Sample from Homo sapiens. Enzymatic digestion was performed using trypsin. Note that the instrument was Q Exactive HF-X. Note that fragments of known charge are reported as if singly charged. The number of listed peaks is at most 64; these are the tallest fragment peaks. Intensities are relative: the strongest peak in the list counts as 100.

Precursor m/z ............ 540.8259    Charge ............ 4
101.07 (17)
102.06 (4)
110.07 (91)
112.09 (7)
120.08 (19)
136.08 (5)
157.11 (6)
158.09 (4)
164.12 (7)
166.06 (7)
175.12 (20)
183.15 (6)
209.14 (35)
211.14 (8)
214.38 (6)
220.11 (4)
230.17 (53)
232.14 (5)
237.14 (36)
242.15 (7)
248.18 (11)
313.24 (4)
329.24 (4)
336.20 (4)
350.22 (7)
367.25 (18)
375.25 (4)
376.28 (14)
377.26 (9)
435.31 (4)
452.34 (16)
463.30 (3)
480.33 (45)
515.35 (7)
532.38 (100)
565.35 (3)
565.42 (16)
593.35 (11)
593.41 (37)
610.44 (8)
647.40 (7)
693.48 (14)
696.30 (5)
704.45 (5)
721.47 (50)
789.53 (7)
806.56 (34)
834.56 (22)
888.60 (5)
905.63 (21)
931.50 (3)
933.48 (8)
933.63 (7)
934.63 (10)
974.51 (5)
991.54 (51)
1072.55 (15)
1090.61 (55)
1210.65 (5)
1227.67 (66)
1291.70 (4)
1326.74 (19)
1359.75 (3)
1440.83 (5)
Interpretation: RPLILQLVHVSQEDK[TMT6plex]R (confidence 99%)
Mods: a TMT 6/10/11-plex tag on K15
Calculated monoisotopic mass: 2159.2742 Da
Explained intensity: 79%
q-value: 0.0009
Source protein: Dynamin-1-like protein (DNM1L, O00429)
Location: 61-76
Observed mass: 2159.274 Da
Residues whose order the peaks leave open: R1-L3, S11-E13
Interpreted peaks:
101.07 (17) Q immonium
102.06 (4) E immonium
110.07 (91) H immonium
112.09 (7) R-NH3 immonium
120.08 (19) ?
136.08 (5) ?
157.11 (6) y1-H2O
158.09 (4) y1-NH3
164.12 (7) ?
166.06 (7) ?
175.12 (20) y1
183.15 (6) int PL-CO
209.14 (35) ?
211.14 (8) int PL
214.38 (6) ?
220.11 (4) ?
230.17 (53) intact tag
232.14 (5) ?
237.14 (36) b2-NH3
242.15 (7) int LQ
248.18 (11) ?
313.24 (4) ?
329.24 (4) ?
336.20 (4) int VHV
350.22 (7) b3-NH3
367.25 (18) b3
375.25 (4) ?
376.28 (14) ?
377.26 (9) ?
435.31 (4) ?
452.34 (16) a4
463.30 (3) b4-NH3
480.33 (45) b4
515.35 (7) y2-NH3
532.38 (100) y2
565.35 (3) ?
565.42 (16) a5
593.35 (11) ?
593.41 (37) b5
610.44 (8) ?
647.40 (7) y3
693.48 (14) a6
696.30 (5) ?
704.45 (5) b6-NH3
721.47 (50) b6
789.53 (7) ?
806.56 (34) a7
834.56 (22) b7
888.60 (5) ?
905.63 (21) a8
931.50 (3) ?
933.48 (8) ?
933.63 (7) b8
934.63 (10) ?
974.51 (5) y6-NH3
991.54 (51) y6
1072.55 (15) ?
1090.61 (55) y7
1210.65 (5) y8-NH3
1227.67 (66) y8
1291.70 (4) ?
1326.74 (19) y9
1359.75 (3) ?
1440.83 (5) ?